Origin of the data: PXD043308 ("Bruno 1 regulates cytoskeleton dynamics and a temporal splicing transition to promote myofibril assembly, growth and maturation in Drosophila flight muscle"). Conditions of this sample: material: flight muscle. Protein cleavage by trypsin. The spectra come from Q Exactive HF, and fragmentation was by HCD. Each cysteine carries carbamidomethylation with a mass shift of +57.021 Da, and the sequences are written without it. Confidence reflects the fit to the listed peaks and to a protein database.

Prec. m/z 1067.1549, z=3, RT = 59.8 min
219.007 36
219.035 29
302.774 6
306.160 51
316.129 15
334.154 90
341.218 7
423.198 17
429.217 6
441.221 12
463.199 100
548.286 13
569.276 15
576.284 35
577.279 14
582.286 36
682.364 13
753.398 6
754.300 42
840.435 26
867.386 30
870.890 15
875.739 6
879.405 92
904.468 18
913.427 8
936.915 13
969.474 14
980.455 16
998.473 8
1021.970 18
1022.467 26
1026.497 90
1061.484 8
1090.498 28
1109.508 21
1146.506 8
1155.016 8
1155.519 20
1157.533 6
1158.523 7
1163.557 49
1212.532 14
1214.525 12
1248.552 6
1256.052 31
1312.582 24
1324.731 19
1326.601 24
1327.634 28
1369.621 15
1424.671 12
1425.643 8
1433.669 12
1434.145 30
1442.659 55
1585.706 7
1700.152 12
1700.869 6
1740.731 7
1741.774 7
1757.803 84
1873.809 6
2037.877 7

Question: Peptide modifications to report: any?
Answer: No reportable modification.

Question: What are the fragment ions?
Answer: 441.221 -> y3+ +HER, 569.276 -> y4+ +Q, 682.364 -> y5+ +L, 753.398 -> y6+ +A, 840.435 -> y7+ +S, 969.474 -> y8+ +E, 1026.497 -> y9+ +G, 1163.557 -> y10+ +H, 582.286 -> y10++, 1326.601 -> y11+ +Y, 1757.803 -> y15+, 879.405 -> y15++, 936.915 -> y16++ +D, 1021.970 -> y18++ +GI, 1090.498 -> y19++ +H, 1155.016 -> y20++ +E, 1212.532 -> y21++ +D, 1256.052 -> y22++ +S, 1312.582 -> y23++ +I, 1433.669 -> y25++ +EI, 334.154 -> b2+ +FW, 463.199 -> b3+ +E, 576.284 -> b4+ +I, 1157.533 -> b9+, 1327.634 -> b11+ +GI, 1442.659 -> b12+ +D, 870.890 -> y15-NH3++, 306.160 -> a2+, 548.286 -> a4+, 1061.484 -> prec-NH3+++, 316.129 -> int. WE, 423.198 -> int. HGID, 1022.467 -> y18++ isotope, 1155.519 -> y20++ isotope

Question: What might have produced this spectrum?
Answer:
  FWEIISDEHGIDPNGYYHGESALQHER	99%

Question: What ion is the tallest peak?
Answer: For m/z 463.199, the assignment is b3+: the first 3 residues (FWE), charge 1+.

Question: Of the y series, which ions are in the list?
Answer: y3, y4, y5, y6, y7, y8, y9, y10, y11, y15, y16, y18, y19, y20, y21, y22, y23 and y25.